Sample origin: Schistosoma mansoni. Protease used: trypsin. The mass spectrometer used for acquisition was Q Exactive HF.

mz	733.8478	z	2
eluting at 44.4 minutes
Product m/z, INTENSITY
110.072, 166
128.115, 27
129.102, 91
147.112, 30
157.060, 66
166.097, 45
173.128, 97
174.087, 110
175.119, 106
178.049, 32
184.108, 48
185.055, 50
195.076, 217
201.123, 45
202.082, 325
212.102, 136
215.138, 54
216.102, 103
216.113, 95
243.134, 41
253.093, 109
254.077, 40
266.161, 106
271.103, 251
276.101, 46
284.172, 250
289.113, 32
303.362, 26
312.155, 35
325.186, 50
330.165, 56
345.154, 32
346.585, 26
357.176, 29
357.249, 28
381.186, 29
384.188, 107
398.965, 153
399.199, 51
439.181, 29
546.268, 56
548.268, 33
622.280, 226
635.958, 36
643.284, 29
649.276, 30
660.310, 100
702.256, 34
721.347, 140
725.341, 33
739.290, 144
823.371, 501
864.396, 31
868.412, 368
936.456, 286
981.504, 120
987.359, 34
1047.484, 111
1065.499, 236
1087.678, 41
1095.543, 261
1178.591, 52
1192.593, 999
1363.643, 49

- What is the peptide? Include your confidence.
  NSSLEIYNFDHK
Match probability: 99%

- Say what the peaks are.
  110.072 (imm(H)) | 129.102 (y1-H2O) | 147.112 (y1) | 174.087 (a2) | 185.055 (b2-NH3) | 202.082 (b2) | 266.161 (y2-H2O) | 271.103 (b3-H2O) | 284.172 (y2) | 289.113 (b3) | 312.155 (internal-SLE-H2O) | 330.165 (internal-SLE) | 381.186 (y3-H2O) | 384.188 (b4-H2O) | 399.199 (y3) | 546.268 (y4) | 643.284 (y5-NH3) | 660.310 (y5) | 725.341 (p-NH3++) | 823.371 (y6) | 936.456 (y7) | 1047.484 (y8-H2O) | 1065.499 (y8) | 1178.591 (y9)

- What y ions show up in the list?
  y1, y2, y3, y4, y5, y6, y7, y8 and y9.

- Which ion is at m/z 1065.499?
  The ion y8 gives the peak at m/z 1065.499; it corresponds to the last 8 residues (EIYNFDHK), charge 1+.